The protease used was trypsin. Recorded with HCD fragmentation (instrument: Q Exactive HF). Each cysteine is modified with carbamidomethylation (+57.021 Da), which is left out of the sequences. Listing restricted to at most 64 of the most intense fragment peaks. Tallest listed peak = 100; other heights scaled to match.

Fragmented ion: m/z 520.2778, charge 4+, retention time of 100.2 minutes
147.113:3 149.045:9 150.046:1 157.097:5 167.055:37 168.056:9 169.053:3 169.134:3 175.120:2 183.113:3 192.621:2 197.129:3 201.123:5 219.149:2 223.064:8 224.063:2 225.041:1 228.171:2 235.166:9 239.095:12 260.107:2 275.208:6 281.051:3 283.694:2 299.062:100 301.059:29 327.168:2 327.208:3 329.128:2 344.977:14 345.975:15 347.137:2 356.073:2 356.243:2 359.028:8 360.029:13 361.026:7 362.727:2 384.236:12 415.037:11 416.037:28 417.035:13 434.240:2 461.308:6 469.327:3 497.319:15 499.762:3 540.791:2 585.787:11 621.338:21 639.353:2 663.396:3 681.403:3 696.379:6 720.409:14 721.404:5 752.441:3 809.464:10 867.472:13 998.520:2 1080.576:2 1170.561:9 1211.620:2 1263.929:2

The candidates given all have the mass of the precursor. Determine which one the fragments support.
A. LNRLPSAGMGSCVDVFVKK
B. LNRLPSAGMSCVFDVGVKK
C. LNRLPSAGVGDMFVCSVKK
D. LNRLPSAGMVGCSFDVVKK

C, sequence LNRLPSAGVGDMFVCSVKK. Matching b and y ions: 8 for A, 8 for B, 20 for C and 8 for D.

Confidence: 0.99
Peak annotations: 147.11 [y1] | 192.62 [b3²⁺] | 275.21 [y2] | 329.13 [internal VCS-H2O] | 347.14 [internal VCS] | 356.24 [a3] | 384.24 [b3] | 434.24 [y7²⁺] | 461.31 [y4] | 469.33 [a4] | 497.32 [b4] | 499.76 [y8²⁺] | 540.79 [b11²⁺] | 585.79 [y10²⁺] | 621.34 [y5] | 663.40 [b6-H2O] | 681.40 [b6] | 720.41 [y6] | 752.44 [b7] | 809.46 [b8] | 867.47 [y7] | 998.52 [y8] | 1080.58 [b11] | 1170.56 [y10] | 1211.62 [b12]